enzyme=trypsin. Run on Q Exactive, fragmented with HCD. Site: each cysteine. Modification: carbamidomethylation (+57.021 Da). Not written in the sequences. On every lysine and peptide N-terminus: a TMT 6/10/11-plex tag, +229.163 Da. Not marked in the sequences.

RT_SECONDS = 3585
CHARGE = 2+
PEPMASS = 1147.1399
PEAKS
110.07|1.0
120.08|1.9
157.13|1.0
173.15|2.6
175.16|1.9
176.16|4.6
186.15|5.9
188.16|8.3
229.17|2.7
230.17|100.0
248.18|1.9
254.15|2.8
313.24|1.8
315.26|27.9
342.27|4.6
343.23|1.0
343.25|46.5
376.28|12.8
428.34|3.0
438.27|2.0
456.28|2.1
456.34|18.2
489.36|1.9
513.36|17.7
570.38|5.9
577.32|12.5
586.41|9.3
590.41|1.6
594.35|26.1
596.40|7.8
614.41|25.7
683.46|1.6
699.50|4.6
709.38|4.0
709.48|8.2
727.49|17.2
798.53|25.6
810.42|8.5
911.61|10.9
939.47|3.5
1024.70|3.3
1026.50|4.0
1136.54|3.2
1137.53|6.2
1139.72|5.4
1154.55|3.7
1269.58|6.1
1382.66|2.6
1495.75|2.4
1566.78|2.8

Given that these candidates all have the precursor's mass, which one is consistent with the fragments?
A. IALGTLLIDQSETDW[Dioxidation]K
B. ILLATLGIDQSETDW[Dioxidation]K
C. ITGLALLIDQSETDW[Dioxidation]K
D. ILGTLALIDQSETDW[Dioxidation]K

Best fit: D

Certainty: high
Assignments: 230.17: tag ion, 315.26: a1, 343.25: b1, 376.28: y1, 428.34: a2, 456.34: b2, 513.36: b3, 577.32: y2-NH3, 586.41: a4, 594.35: y2, 596.40: b4-H2O, 614.41: b4, 699.50: a5, 709.38: y3, 709.48: b5-H2O, 727.49: b5, 798.53: b6, 810.42: y4, 911.61: b7, 939.47: y5, 1024.70: b8, 1026.50: y6, 1136.54: y7-H2O, 1137.53: y7-NH3, 1139.72: b9, 1154.55: y7, 1269.58: y8, 1382.66: y9, 1495.75: y10, 1566.78: y11